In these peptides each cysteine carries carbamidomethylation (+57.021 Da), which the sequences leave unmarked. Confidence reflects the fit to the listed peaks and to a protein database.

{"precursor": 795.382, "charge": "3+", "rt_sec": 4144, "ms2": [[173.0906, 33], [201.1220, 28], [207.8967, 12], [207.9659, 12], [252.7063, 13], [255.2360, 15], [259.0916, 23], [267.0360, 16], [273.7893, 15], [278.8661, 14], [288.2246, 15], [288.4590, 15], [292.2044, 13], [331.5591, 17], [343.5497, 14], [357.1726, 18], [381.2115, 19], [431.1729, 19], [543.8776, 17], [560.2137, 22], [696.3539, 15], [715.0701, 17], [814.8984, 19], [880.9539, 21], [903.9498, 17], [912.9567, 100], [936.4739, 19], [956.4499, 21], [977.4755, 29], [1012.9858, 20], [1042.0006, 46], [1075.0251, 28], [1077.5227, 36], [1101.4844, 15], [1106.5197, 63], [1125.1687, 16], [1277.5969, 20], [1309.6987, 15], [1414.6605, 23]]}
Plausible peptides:
1) TAEEEPVITHGFTM(ox)TTEISFK: good
Bond coverage: 8 of 20
From protein: 1-phosphatidylinositol 4,5-bisphosphate phosphodiesterase beta-1 (PLCB1, Q9NQ66)
Measured neutral mass: 2383.124 Da
Order taken from the database: T1-A2, P6-V7, I8-T9, G11-I18, S19-K21
Explained peaks: 912.9567 (y16²⁺), 1106.5197 (y19²⁺), 1042.0006 (y18²⁺), 173.0906 (b2), 977.4755 (y17²⁺), 201.1220 (internal IS), 1414.6605 (y12), 259.0916 (internal EE), 560.2137 (b5), 880.9539 (y16-CH4SO²⁺), 1277.5969 (y11), 814.8984 (y14²⁺), 381.2115 (y3), 431.1729 (b4), 903.9498 (y16-H2O²⁺)

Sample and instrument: The sample derives from Homo sapiens. The digest was prepared with trypsin. The spectra come from Orbitrap Fusion Lumos, and fragmentation was by HCD.